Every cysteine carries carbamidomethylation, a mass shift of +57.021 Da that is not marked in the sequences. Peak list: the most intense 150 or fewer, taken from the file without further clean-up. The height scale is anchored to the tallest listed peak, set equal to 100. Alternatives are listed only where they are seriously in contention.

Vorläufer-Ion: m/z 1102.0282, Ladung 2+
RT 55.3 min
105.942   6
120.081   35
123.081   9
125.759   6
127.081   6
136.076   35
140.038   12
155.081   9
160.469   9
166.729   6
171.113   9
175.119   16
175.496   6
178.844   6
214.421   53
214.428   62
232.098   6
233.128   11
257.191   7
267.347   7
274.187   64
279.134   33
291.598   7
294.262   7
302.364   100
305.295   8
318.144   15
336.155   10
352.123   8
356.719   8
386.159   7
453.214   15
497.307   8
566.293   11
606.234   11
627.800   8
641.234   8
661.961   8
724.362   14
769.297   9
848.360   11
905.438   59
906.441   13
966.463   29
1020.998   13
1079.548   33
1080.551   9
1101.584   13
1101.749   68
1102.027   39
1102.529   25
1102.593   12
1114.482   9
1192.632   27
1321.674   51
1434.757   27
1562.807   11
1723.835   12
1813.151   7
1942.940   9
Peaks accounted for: {"120.081": "imm. F", "136.076": "imm. Y", "155.081": "internal-PG", "175.119": "y1", "233.128": "a2", "274.187": "y2", "318.144": "b3", "336.155": "internal-SFT", "606.234": "internal-PGYCQ", "641.234": "b5", "724.362": "y6", "769.297": "b6", "966.463": "y8", "1079.548": "y9", "1080.551": "y9 13C", "1102.027": "parent 2+", "1102.529": "parent 2+ 13C", "1192.632": "y10", "1321.674": "y11", "1434.757": "y12", "1562.807": "y13", "1942.940": "y16"}
Candidate: YPGYCQIEIINQSFTDVR
Est. probability: 99%
Could also be: none
Modified residues: only the fixed ones
Formula: C98H147N25O31S
Calculated mass: 2202.0416 Da
Explained intensity: 43%
Organism: Legionella pneumophila
Neutral mass: 2202.042 Da
Residues whose order the peaks leave open: Y1-P2, Y4-C5, N11-Q12, S13-D16

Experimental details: Species of origin: Legionella pneumophila. The proteins had been digested by trypsin. MS instrument: Q Exactive | fragmentation: HCD.